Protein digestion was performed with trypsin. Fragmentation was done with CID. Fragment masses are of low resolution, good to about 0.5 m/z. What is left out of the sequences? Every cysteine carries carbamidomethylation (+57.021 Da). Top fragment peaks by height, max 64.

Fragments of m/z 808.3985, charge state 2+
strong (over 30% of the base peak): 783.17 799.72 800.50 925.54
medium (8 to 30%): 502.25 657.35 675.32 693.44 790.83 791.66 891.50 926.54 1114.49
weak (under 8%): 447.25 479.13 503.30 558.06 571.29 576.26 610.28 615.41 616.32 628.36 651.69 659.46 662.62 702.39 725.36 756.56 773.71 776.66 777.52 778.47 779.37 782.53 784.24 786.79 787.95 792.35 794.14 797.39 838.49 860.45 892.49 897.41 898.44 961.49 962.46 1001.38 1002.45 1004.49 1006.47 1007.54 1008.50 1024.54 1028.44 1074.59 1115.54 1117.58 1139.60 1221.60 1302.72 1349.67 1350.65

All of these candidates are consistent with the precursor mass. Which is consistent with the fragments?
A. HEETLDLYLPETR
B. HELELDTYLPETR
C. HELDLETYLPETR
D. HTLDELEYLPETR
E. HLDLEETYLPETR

A = HEETLDLYLPETR. Matching b and y ions: 13 for A, 9 for B, 10 for C, 7 for D and 9 for E.

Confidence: confident, 99%
Interpreted peaks: 479.13 is b4-H2O; 502.25 is y4; 503.30 is y4 M+1; 610.28 is b5; 615.41 is y5; 675.32 is y11²⁺; 725.36 is b6; 778.47 is y6; 779.37 is y6 M+1; 799.72 is prec-H2O²⁺; 838.49 is b7; 891.50 is y7; 892.49 is y7 M+1; 1001.38 is b8; 1002.45 is b8 M+1; 1006.47 is y8; 1114.49 is b9; 1115.54 is b9 M+1; 1349.67 is y11